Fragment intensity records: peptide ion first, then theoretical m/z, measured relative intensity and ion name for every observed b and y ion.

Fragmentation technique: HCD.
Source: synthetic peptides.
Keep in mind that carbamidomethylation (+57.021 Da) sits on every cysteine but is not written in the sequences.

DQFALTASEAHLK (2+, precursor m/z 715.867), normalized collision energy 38
147.113   40 "y1"
244.093   999 "b2"
260.197   70 "y2"
391.161   330 "b3"
397.256   220 "y3"
462.198   80 "b4"
468.293   130 "y4"
597.336   20 "y5"
684.367   110 "y6"
755.405   140 "y7"
856.452   250 "y8"
969.536   150 "y9"
1040.573   100 "y10"
1187.642   60 "y11"

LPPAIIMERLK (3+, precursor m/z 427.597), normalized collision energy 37
147.113   158 "y1"
211.144   197 "b2"
260.197   66 "y2"
308.197   26 "b3"
338.694   26 "y5++"
379.234   342 "b4"
395.236   39 "y6++"
416.298   210 "y3"
451.778   53 "y7++"
487.297   26 "y8++"
492.318   118 "b5"
511.297   13 "b9++"
535.823   145 "y9++"
545.341   329 "y4"
584.350   53 "y10++"
676.381   999 "y5"
789.465   986 "y6"
902.549   592 "y7"
973.586   552 "y8"
1070.639   131 "y9"

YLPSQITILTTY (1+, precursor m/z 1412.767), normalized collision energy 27
277.155   50 "b2"
283.129   20 "y2"
374.207   20 "b3"
384.177   30 "y3"
461.239   50 "b4"
497.261   30 "y4"
589.298   340 "b5"
702.382   649 "b6"
711.392   40 "y6"
803.430   789 "b7"
824.476   30 "y7"
916.514   999 "b8"
952.535   20 "y8"
1029.598   500 "b9"
1130.646   140 "b10"
1136.620   240 "y10"
1231.693   40 "b11"

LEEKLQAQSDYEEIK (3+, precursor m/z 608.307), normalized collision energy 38
147.113   909 "y1"
243.134   899 "b2"
260.197   959 "y2"
341.176   40 "y5++"
372.177   200 "b3"
389.239   340 "y3"
406.729   30 "b7++"
500.271   629 "b4"
518.282   460 "y4"
571.788   30 "b10++"
613.356   200 "b5"
681.345   959 "y5"
726.372   140 "y12++"
741.414   140 "b6"
790.894   60 "y13++"
796.372   390 "y6"
812.451   140 "b7"
883.404   999 "y7"
1011.463   270 "y8"
1082.500   460 "y9"
1142.569   40 "b10"
1210.559   210 "y10"
1305.632   40 "b11"
1323.643   200 "y11"

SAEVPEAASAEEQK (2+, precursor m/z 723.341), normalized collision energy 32
147.113   10 "y1"
159.076   430 "b2"
275.171   30 "y2"
288.119   999 "b3"
387.187   90 "b4"
404.214   30 "y3"
530.251   270 "y10++"
533.257   50 "y4"
579.786   20 "y11++"
604.294   50 "y5"
691.326   90 "y6"
762.363   80 "y7"
833.400   130 "y8"
962.443   60 "y9"
1042.469   30 "b11"
1059.495   709 "y10"
1158.564   30 "y11"

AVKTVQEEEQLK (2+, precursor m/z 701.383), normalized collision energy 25
147.113   100 "y1"
171.113   50 "b2"
260.197   70 "y2"
299.208   100 "b3"
388.255   50 "y3"
400.255   140 "b4"
499.324   110 "b5"
517.298   70 "y4"
571.788   20 "b10++"
616.330   999 "y10++"
627.382   50 "b6"
628.330   20 "b11++"
646.341   90 "y5"
665.864   80 "y11++"
756.425   30 "b7"
775.383   140 "y6"
885.468   40 "b8"
903.442   290 "y7"
1002.510   250 "y8"
1014.510   40 "b9"
1103.558   519 "y9"
1142.569   50 "b10"
1231.653   90 "y10"
1255.653   60 "b11"

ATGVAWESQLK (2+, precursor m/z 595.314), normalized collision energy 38
147.113   172 "y1"
173.092   376 "b2"
230.114   161 "b3"
260.197   269 "y2"
329.182   215 "b4"
388.255   129 "y3"
400.219   21 "b5"
475.287   719 "y4"
604.330   537 "y5"
715.341   75 "b7"
790.409   698 "y6"
861.446   999 "y7"
960.515   75 "y8"
1017.536   301 "y9"

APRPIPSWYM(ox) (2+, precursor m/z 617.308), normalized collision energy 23
166.053   839 "y1"
325.198   120 "b3"
329.117   719 "y2"
453.253   110 "b8++"
515.196   110 "y3"
534.785   250 "b9++"
535.335   659 "b5"
581.789   30 "y9++"
602.228   20 "y4"
632.388   30 "b6"
699.281   559 "y5"
719.420   200 "b7"
905.499   999 "b8"
909.417   100 "y7"
1068.562   909 "b9"

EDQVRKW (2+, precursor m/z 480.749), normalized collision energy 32
205.097   404 "y1"
245.077   151 "b2"
333.192   242 "y2"
358.714   464 "y5++"
373.135   151 "b3"
378.704   404 "b6++"
416.227   636 "y6++"
489.293   979 "y3"
588.362   999 "y4"
628.305   202 "b5"
716.420   787 "y5"
756.400   726 "b6"
831.447   414 "y6"